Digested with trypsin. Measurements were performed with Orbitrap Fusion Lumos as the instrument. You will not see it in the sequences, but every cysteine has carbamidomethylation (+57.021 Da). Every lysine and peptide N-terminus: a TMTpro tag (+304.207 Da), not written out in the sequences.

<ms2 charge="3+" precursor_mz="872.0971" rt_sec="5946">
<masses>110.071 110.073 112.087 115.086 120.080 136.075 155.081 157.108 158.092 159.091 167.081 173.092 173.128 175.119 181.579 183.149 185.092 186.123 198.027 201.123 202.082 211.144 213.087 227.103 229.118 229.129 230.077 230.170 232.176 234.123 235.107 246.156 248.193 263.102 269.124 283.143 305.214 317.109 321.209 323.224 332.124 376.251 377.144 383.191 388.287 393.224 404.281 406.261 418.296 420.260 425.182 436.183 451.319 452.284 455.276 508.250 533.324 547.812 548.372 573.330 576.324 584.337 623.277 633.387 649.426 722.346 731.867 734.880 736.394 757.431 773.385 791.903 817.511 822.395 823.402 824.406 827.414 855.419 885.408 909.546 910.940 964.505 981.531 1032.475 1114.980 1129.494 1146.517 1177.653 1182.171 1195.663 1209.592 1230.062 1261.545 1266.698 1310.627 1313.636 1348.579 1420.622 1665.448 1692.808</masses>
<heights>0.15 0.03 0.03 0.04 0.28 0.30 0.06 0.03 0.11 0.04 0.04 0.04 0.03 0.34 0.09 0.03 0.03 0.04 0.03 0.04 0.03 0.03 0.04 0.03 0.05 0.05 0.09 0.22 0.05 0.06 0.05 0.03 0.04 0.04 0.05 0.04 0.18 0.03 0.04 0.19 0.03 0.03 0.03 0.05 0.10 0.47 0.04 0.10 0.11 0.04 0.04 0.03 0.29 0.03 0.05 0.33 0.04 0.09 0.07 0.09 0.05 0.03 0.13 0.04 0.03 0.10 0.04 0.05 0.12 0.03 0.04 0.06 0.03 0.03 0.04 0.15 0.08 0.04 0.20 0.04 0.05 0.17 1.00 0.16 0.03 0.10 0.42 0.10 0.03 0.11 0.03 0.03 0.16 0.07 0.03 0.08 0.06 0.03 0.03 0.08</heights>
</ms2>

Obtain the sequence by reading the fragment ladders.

Precursor m/z 872.0971 at 3+ works out to 2613.269 Da neutral mass.

y ladder as read from the C-terminus, with water plus a proton (19.018) as the base:
y1 175.119: +156.101 = R
y2 246.156: +71.037 = A
y3 393.224: +147.068 = F
y4 508.250: +115.026 = D
y5 623.277: +115.027 = D
y6 722.346: +99.069 = V
y7 885.408: +163.062 = Y
y8 1032.475: +147.067 = F
y9 1146.517: +114.042 = N
y10 1261.545: +115.028 = maybe D
y11 1348.579: +87.034 = S
From the last y ion to the whole peptide (MH+): 1265.70 = an unresolved gap

Reading from the N-terminal end, the b series starts at a proton (1.007):
b? 981.531: +980.524 = an unresolved gap
b? 1195.663: +214.132 = maybe L/I + T; order not shown
b? 1266.698: +71.035 = A

Sequence with mass gaps: <980.524><214.132>AS<115.028>NFYVDDFAR.

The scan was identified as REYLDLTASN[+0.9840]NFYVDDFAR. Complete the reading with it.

980.524 = [+304.2071]-REYLD (calculated 980.525)
214.132 = LT (calculated 214.132)
115.028 = N[+0.9840] (calculated 115.027)
Its calculated mass is 2613.267 Da, and the precursor gives 2613.269.

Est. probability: 99%
Identified fragments:
y1: 175.119
y2: 246.156
y3: 393.224
y4: 508.250
y5: 623.277
y6: 722.346
y7: 885.408
y8: 1032.475
y9: 1146.517
y10: 1261.545
y11: 1348.579
b5: 981.531
b6(2+): 547.812
b7: 1195.663
b8: 1266.698
b10(2+): 734.880
b11(2+): 791.903
y1-H2O: 157.108
y1-NH3: 158.092
y2-NH3: 229.129
y9-NH3: 1129.494
b2-NH3: 573.330
b3-NH3: 736.394
b5-NH3: 964.505
b7-H2O: 1177.653
internal-TA-H2O: 155.081
internal-TA: 173.092
internal-LD-CO: 201.123
internal-N[+0.9840]N-CO: 202.082
internal-LD: 229.118
internal-N[+0.9840]N: 230.077
internal-DF-CO: 235.107
internal-DF: 263.102
internal-SN[+0.9840]N: 317.109
internal-N[+0.9840]NF: 377.144
internal-NFY: 425.182
imm(R-NH3): 112.087
imm(F): 120.080
imm(Y): 136.075
whole tag: 305.214